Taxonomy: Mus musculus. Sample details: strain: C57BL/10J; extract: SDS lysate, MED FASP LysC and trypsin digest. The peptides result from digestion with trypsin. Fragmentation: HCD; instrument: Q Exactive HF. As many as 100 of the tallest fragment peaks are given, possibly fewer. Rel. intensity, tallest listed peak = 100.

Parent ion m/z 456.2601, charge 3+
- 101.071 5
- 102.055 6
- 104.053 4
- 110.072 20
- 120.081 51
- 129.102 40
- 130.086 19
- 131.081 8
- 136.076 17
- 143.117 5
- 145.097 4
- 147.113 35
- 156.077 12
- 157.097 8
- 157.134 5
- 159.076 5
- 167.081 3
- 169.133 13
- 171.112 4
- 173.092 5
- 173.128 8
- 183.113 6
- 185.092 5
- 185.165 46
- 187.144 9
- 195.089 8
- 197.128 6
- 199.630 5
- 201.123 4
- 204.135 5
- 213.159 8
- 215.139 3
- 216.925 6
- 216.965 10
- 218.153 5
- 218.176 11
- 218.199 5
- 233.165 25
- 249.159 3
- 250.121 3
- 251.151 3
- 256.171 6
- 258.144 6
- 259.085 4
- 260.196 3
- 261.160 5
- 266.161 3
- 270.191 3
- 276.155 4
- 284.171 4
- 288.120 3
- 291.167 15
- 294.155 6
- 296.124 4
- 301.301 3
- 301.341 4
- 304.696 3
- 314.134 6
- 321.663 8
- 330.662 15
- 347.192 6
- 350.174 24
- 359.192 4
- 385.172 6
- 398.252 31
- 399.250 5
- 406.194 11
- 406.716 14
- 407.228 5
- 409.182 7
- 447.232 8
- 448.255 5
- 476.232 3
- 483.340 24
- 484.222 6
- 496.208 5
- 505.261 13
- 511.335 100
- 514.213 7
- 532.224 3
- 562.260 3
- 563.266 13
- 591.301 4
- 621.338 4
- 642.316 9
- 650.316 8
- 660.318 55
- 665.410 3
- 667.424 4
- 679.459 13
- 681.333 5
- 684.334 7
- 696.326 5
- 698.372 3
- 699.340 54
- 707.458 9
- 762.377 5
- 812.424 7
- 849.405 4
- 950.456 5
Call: RIQLPVPSEAEK
Chance of being right: 0.99
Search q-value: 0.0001 | Source protein: Protein CLEC16A (Clec16a, Q80U30) | Species: Mus musculus | Neutral mass: 1365.758 Da
Identified fragments: 511.335 -> b4 | 660.318 -> y6 | 129.102 -> y1-H2O | 147.113 -> y1 | 398.252 -> b3 | 483.340 -> a4 | 130.086 -> y1-NH3 | 330.662 -> y6 2+ | 679.459 -> a6 | 563.266 -> y5 | 707.458 -> b6 | 642.316 -> y6-H2O | 514.213 -> internal PSEAE | 102.055 -> imm(E) | 385.172 -> internal PSEA | 314.134 -> internal PSE | 347.192 -> y3 | 258.144 -> y2-H2O | 256.171 -> b4 2+ | 199.630 -> b3 2+ | 101.071 -> imm(Q) | 276.155 -> y2 | 296.124 -> internal PSE-H2O | 288.120 -> internal SEA | 476.232 -> y4 | 270.191 -> b2 | 304.696 -> b5 2+